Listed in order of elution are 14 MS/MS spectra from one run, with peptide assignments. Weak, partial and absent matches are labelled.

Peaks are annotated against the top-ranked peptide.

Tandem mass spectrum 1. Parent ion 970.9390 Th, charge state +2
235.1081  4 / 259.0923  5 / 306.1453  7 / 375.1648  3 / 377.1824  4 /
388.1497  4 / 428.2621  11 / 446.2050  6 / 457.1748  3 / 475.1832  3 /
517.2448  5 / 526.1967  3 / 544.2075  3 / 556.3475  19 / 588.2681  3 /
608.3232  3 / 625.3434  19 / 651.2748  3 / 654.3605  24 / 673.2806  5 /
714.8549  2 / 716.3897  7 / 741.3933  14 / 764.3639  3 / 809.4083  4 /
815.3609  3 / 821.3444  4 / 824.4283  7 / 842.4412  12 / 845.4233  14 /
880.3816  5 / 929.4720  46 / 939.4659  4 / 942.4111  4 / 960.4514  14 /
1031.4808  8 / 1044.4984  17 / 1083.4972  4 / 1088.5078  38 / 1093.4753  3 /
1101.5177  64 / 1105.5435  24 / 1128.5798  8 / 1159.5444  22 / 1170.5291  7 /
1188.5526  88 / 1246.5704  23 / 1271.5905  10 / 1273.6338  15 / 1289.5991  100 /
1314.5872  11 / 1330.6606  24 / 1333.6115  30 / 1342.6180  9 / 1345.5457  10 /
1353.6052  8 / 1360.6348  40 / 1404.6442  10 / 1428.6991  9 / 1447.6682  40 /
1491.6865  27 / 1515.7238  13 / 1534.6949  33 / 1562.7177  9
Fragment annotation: 235.1081 FS internal; 259.0923 b2; 388.1497 b3-H2O; 428.2621 y4; 475.1832 b4-H2O; 654.3605 y6; 741.3933 y7; 824.4283 y8-H2O; 842.4412 y8; 929.4720 y9; 1044.4984 y10; 1083.4972 y11-H2O; 1101.5177 y11; 1170.5291 y12-H2O; 1188.5526 y12; 1271.5905 y13-H2O; 1289.5991 y13; 1342.6180 y14-H2O; 1360.6348 y14; 1447.6682 y15; 1534.6949 y16
Interpretation: EEFSSATSGDSTSPEGPVR at M+1 - 99%
Formula: C79H122N22O35
Monoisotopic mass: 1938.8443 Da

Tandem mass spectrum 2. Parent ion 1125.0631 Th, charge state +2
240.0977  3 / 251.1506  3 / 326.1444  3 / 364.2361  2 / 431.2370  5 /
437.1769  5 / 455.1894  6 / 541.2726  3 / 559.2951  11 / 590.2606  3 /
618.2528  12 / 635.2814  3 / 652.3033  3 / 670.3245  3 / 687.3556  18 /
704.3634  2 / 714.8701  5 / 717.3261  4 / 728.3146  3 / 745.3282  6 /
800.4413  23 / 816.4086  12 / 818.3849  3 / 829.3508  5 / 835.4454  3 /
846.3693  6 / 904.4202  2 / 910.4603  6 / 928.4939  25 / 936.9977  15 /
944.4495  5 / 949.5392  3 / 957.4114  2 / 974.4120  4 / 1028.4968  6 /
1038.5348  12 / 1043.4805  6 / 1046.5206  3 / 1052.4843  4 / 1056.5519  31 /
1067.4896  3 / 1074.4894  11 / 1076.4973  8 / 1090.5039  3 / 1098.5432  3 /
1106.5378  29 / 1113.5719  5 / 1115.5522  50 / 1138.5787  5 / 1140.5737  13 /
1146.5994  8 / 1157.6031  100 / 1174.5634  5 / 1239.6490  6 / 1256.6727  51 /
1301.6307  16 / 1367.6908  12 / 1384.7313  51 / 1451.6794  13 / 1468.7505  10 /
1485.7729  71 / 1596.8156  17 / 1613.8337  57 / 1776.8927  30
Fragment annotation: 240.0977 b2-NH3; 326.1444 b3-H2O; 431.2370 y3; 455.1894 b4-NH3; 559.2951 y4; 618.2528 b5-NH3; 635.2814 b5; 670.3245 y5-NH3; 687.3556 y5; 745.3282 b6-H2O; 800.4413 y6; 846.3693 b7-H2O; 928.4939 y7; 1056.5519 y8; 1074.4894 b9-NH3; 1115.5522 precursor-H2O++; 1140.5737 y9-NH3; 1157.6031 y9; 1174.5634 b10-H2O; 1239.6490 y10-NH3; 1256.6727 y10; 1367.6908 y11-NH3; 1384.7313 y11; 1468.7505 y12-NH3; 1485.7729 y12; 1596.8156 y13-NH3; 1613.8337 y13; 1776.8927 y14
Interpretation: QQSQYQTQVTQQLQQQQR at M+1 - 99%
Formula: C92H150N32O34
Monoisotopic mass: 2247.0992 Da

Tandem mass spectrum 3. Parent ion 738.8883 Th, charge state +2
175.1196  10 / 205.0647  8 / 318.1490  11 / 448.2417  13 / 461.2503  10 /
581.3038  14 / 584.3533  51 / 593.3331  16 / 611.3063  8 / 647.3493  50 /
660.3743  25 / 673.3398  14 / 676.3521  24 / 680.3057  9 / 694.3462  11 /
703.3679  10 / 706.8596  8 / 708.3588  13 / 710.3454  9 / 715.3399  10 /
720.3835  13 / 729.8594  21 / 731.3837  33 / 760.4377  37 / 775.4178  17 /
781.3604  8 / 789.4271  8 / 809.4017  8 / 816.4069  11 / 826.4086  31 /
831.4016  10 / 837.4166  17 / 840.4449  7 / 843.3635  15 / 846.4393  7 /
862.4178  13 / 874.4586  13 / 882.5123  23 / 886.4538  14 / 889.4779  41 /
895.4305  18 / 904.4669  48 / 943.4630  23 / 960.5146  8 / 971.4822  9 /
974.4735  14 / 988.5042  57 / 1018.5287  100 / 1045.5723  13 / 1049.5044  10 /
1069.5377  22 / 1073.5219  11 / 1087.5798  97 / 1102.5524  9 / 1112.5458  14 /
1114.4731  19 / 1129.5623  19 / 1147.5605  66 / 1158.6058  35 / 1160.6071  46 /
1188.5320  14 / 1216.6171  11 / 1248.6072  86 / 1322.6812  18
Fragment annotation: 205.0647 b2; 318.1490 b3; 660.3743 y6; 729.8594 precursor-NH3++; 816.4069 b8; 874.4586 y8; 971.4822 y9-NH3; 988.5042 y9; 1073.5219 b11; 1087.5798 y10; 1158.6058 y11
Interpretation: GM[Oxidation]LAVNDVSGLQQK at M+1 - 99%
Formula: C61H106N18O22S
Monoisotopic mass: 1474.7450 Da

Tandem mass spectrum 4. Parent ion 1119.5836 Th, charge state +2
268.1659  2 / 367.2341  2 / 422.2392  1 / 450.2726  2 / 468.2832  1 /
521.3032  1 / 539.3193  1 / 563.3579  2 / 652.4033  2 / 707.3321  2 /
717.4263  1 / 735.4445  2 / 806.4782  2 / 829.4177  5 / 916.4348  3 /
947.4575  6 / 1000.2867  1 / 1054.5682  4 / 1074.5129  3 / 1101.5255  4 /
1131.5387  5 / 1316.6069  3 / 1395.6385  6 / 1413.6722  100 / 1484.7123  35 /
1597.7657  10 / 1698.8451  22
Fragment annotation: 268.1659 PGL internal; 367.2341 PGLV internal; 422.2392 b5-H2O; 468.2832 PGLVT internal; 521.3032 b6-H2O; 539.3193 b6; 707.3321 y16++; 735.4445 b8-H2O; 806.4782 b9-H2O; 829.4177 y9; 916.4348 y10; 1074.5129 y12; 1131.5387 y13; 1316.6069 y15; 1395.6385 y16-H2O; 1413.6722 y16; 1484.7123 y17; 1597.7657 y18; 1698.8451 y19
Interpretation: TAPGLVTLAPGQGSASPGAASSSPR at M+1 - 90%
Formula: C94H157N29O34
Monoisotopic mass: 2236.1448 Da

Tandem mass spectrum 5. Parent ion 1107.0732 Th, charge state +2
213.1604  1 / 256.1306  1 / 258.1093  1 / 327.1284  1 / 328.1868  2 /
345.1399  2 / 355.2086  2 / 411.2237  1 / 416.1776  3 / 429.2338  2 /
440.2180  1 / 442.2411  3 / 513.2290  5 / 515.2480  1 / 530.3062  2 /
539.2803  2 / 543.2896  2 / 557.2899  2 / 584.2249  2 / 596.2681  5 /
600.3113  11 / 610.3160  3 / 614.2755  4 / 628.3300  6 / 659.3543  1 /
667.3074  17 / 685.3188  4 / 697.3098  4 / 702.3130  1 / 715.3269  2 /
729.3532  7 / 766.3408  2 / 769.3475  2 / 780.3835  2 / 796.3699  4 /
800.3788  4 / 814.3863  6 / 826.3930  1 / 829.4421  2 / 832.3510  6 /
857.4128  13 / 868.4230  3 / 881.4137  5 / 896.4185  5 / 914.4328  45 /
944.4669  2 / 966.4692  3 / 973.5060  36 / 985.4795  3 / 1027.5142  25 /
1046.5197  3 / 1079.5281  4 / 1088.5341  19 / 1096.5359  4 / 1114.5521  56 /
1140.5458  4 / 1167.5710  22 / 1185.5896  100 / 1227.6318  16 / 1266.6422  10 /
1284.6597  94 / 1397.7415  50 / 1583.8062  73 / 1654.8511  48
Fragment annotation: 213.1604 b2; 258.1093 AGE internal; 327.1284 DTQ-H2O internal; 328.1868 b3; 345.1399 DTQ internal; 355.2086 y3; 411.2237 b4-H2O; 416.1776 DTQA internal; 429.2338 b4; 442.2411 y4; 539.2803 b5-H2O; 543.2896 y5; 557.2899 b5; 600.3113 y6; 610.3160 b6-H2O; 628.3300 b6; 729.3532 y7; 814.3863 b8; 857.4128 y9; 896.4185 y10-H2O; 914.4328 y10; 1027.5142 y11; 1096.5359 y12-H2O; 1114.5521 y12; 1227.6318 y13; 1266.6422 y14-H2O; 1284.6597 y14; 1397.7415 y15; 1583.8062 y17; 1654.8511 y18
Interpretation: VIDTQAGELGLSLGGAEGTSHAK at M+2 - 99%
Formula: C93H155N27O35
Monoisotopic mass: 2210.1179 Da

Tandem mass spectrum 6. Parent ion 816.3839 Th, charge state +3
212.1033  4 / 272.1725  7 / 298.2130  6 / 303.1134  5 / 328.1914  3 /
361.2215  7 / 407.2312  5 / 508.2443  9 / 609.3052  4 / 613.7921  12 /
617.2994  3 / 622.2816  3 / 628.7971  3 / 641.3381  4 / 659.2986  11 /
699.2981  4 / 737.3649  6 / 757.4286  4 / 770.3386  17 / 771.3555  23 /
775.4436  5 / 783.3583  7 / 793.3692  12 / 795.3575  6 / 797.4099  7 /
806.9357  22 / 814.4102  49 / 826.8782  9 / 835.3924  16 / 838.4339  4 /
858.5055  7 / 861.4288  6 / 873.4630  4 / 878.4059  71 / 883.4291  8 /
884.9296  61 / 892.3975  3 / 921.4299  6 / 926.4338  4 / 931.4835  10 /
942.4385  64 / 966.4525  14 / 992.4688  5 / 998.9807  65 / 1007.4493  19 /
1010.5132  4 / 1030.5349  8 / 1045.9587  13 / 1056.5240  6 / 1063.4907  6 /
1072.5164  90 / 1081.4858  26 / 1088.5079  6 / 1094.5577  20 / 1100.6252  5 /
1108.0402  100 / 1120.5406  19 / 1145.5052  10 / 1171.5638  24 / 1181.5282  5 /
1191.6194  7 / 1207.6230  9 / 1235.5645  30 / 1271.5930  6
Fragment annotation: 272.1725 y2; 303.1134 b3; 613.7921 y10++; 659.2986 y5; 771.3555 y13++; 826.8782 y14-NH3++; 835.3924 y14++; 884.9296 y15++; 942.4385 y16++; 998.9807 y17++; 1072.5164 y18++; 1088.5079 b10-NH3; 1108.0402 y19++
Interpretation: AC[Carbamidomethyl]AFLDVQSIDRAPQDEEEPR at M+1 - 99%
Formula: C102H160N30O38S
Monoisotopic mass: 2445.1231 Da

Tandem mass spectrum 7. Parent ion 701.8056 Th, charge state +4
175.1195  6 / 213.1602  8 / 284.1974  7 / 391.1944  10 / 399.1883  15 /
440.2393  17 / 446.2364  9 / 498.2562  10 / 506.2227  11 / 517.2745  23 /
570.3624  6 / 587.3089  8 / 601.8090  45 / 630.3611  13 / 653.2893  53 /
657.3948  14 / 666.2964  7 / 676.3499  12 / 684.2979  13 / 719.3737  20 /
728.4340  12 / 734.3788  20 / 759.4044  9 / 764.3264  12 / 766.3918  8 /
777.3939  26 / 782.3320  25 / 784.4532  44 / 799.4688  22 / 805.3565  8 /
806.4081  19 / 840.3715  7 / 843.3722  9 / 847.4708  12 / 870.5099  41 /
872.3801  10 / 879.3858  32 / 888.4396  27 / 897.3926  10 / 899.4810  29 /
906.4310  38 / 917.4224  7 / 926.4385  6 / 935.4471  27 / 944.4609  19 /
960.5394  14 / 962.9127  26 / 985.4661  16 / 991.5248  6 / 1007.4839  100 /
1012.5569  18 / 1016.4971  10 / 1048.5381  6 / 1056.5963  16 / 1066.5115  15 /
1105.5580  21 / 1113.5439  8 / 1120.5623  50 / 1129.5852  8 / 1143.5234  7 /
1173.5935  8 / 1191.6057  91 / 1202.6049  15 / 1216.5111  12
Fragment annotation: 175.1195 y1; 391.1944 y3; 506.2227 y4; 653.2893 y5; 764.3264 y6-H2O; 782.3320 y6; 805.3565 b13++; 879.3858 y7; 962.9127 b16++
Interpretation: MPGYFIKDDEEHFSNNPEFDTDR at M+1 - 90%
Formula: C123H171N31O43S
Monoisotopic mass: 2802.1868 Da

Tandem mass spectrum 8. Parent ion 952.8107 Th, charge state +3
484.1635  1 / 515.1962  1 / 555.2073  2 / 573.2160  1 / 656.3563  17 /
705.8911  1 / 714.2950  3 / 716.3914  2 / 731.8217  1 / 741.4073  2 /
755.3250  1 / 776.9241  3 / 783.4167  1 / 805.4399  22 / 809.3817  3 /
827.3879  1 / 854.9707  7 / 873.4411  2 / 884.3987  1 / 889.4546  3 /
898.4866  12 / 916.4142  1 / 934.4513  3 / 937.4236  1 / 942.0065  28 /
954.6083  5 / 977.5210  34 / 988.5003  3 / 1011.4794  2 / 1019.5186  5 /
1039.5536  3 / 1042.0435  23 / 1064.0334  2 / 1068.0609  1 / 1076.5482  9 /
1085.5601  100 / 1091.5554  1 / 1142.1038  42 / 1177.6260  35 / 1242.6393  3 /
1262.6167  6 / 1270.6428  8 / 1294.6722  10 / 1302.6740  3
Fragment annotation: 484.1635 b5-H2O; 555.2073 b6-H2O; 573.2160 b6; 656.3563 y12++; 705.8911 y13++; 716.3914 y6; 741.4073 y14++; 755.3250 b8-H2O; 776.9241 y15++; 805.4399 y16++; 854.9707 y17++; 898.4866 y18++; 942.0065 y19++; 977.5210 y20++; 1039.5536 y9-NH3; 1042.0435 y21++; 1076.5482 y22-H2O++; 1085.5601 y22++; 1142.1038 y23++; 1177.6260 y24++; 1270.6428 y26++; 1294.6722 y12-NH3
Interpretation: EDAGEALSEASSVGAAVPGTPSRPTLTER at M+1 - 99%
Formula: C118H195N35O47
Monoisotopic mass: 2854.3945 Da

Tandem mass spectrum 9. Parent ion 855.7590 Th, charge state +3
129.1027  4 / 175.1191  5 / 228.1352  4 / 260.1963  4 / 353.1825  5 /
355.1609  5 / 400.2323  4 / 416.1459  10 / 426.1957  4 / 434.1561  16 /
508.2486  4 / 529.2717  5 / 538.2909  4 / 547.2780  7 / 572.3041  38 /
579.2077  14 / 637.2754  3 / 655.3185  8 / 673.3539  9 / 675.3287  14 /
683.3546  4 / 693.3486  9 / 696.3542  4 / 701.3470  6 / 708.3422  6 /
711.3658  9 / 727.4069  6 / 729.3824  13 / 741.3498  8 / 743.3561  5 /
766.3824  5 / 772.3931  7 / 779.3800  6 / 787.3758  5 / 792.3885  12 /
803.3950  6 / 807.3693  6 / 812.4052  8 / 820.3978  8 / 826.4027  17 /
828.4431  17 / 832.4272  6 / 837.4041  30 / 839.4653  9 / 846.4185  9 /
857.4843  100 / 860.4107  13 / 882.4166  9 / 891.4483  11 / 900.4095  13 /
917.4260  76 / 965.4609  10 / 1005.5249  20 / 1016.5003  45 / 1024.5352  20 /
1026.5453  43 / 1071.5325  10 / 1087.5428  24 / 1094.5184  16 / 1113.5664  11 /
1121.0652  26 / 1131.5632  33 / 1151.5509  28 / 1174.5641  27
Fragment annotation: 129.1027 y1-H2O; 228.1352 AVG internal; 529.2717 b6-H2O; 547.2780 b6; 675.3287 y6; 772.3931 y17++; 803.3950 y7; 860.4107 y8; 900.4095 y9-NH3; 917.4260 y9; 1016.5003 y10; 1087.5428 y11; 1131.5632 b13-H2O; 1174.5641 y12
Interpretation: GASLFATASQSGALGASAVGGQENGVEK at M+1 - 80%; else GASLFATASQ[Deamidated]SGALGASAVGGQENGVEK - 5%
Either deamidation, or the instrument picked a heavier isotope.

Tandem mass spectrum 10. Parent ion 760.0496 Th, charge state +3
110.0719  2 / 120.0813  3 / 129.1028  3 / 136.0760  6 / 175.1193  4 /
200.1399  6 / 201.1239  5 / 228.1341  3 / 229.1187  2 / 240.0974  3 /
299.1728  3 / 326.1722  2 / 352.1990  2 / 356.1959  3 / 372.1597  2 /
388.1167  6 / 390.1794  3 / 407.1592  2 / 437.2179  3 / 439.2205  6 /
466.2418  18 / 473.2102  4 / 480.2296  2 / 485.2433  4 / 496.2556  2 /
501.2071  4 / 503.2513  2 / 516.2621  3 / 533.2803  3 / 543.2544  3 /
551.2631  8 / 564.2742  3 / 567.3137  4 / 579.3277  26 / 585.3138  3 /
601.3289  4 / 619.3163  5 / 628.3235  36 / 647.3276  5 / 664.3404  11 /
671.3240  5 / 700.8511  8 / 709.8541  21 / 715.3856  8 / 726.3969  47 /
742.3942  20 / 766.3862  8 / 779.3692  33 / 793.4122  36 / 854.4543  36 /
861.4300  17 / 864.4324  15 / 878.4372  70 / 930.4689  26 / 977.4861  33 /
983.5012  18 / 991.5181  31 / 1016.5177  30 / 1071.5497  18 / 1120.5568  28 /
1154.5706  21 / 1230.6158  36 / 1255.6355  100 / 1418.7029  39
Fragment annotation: 110.0719 H immonium; 129.1028 y1-H2O; 136.0760 Y immonium; 200.1399 a2; 228.1341 b2; 326.1722 PID internal; 356.1959 b3; 439.2205 y3; 485.2433 b4; 567.3137 y4; 619.3163 y10-H2O++; 628.3235 y10++; 700.8511 y11-H2O++; 709.8541 y11++; 766.3862 y12++; 793.4122 y6; 930.4689 y7; 1255.6355 y10; 1418.7029 y11
Interpretation: NLQEM[Oxidation]ILYPIDHPEKYEK at M+2 - 99%
Formula: C103H158N24O32S
Monoisotopic mass: 2275.1195 Da

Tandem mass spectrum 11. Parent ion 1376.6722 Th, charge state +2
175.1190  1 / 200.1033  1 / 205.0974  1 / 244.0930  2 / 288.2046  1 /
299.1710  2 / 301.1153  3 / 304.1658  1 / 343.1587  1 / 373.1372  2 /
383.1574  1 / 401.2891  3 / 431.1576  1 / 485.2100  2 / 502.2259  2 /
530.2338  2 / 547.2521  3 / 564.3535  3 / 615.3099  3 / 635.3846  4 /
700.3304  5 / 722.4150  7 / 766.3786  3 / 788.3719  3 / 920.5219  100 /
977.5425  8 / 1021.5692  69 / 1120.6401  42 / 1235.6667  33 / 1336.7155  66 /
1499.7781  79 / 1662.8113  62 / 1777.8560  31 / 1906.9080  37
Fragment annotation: 175.1190 y1; 205.0974 b2; 244.0930 NE internal; 288.2046 y2; 299.1710 GIQ internal; 301.1153 NEG internal; 304.1658 b3; 343.1587 VNE internal; 373.1372 QED internal; 401.2891 y3; 547.2521 b5; 564.3535 y4; 635.3846 y5; 700.3304 b7-NH3; 722.4150 y6; 920.5219 y8; 1021.5692 y9; 1120.6401 y10; 1235.6667 y11; 1336.7155 y12; 1499.7781 y13; 1777.8560 y15; 1906.9080 y16
Interpretation: GFVNEGIQEDYYTDVTPTSAYILR at M+1 - 98%
Formula: C124H183N29O42
Monoisotopic mass: 2750.3075 Da

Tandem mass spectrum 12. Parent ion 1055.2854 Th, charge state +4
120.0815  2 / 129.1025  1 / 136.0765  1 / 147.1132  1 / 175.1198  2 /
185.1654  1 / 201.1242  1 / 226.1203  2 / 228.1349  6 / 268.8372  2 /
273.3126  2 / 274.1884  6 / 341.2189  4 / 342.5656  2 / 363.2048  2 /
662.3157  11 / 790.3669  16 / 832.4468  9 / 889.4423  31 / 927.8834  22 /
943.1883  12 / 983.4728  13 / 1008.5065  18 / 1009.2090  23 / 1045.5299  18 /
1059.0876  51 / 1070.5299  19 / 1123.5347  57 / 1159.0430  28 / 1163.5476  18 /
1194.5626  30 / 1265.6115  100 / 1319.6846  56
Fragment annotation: 120.0815 F immonium; 175.1198 y1; 228.1349 b2; 274.1884 y2; 341.2189 b3; 662.3157 y6; 790.3669 y7; 889.4423 y8; 1008.5065 b27+++; 1059.0876 b19++; 1123.5347 y10; 1194.5626 y11; 1265.6115 y12
Interpretation: VQLPVIGEKDKHDILNFGIPM[Oxidation]GC[Carbamidomethyl]NFIAASFVQSADDVR at M+1 - 55%; else VQLPVIGEKDKHDILNFGIPM[Oxidation]GC[Carbamidomethyl]N[Deamidated]FIAASFVQSADDVR - 30%; else anything else - 15%
Either deamidation, or the instrument picked a heavier isotope.

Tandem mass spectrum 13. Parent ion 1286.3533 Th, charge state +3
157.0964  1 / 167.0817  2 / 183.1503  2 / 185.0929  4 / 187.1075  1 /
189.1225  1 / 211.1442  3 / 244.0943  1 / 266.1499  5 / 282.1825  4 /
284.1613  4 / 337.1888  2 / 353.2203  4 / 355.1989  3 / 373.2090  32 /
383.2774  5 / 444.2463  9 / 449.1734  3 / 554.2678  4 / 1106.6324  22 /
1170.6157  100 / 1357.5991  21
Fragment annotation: 157.0964 PS-CO internal; 167.0817 PS-H2O internal; 183.1503 LP-CO internal; 185.0929 PS internal; 187.1075 SV internal; 189.1225 y2; 211.1442 LP internal; 244.0943 NE internal; 266.1499 PSV-H2O internal; 282.1825 PIA internal; 284.1613 PSV internal; 353.2203 b6-NH3++; 355.1989 y4-H2O; 373.2090 y4; 383.2774 b3; 444.2463 y5; 449.1734 AM[Oxidation]ET internal; 1170.6157 b10
Interpretation: RLLPLEAM[Oxidation]ETPEFLQLQNEISSSLSTGQPIAAPSVA at M+3 - 50%; else anything else - 50%

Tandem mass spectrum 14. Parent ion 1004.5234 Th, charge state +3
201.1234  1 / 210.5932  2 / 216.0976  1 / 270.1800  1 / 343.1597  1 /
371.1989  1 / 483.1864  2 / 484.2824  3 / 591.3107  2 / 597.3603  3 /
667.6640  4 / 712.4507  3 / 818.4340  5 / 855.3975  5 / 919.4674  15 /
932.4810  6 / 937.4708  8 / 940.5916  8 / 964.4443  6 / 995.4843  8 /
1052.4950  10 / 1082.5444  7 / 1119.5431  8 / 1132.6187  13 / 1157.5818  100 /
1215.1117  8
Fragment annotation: 270.1800 b3; 919.4674 y8; 937.4708 y17++; 1052.4950 y19++; 1119.5431 y10
Interpretation: VVAAELLPLDDRDIAGELAETFPAWAAR at M+2 - 90%
Formula: C136H213N35O42
Monoisotopic mass: 3008.5607 Da

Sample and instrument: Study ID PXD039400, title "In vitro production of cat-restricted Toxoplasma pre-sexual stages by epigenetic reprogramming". The study's record names Homo sapiens and Toxoplasma gondii RH. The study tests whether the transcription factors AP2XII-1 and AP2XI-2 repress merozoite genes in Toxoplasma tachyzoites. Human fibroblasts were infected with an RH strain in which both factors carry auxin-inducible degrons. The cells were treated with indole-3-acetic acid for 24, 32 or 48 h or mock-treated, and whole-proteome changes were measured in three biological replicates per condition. Experimental condition: strain: RH AP2XII-1 mAID / AP2XI-2 mAID; material: infected human foreskin fibroblast cells; genotype: AP2XII-1 and AP2XI-2 conditional double knockdown (auxin-inducible degron); treatment: indole-3-acetic acid (AP2 depletion); time: 48 h; medium: DMEM with 10% fetal bovine serum. The proteins were cleaved with trypsin. Mass spectrometer: Q Exactive HF.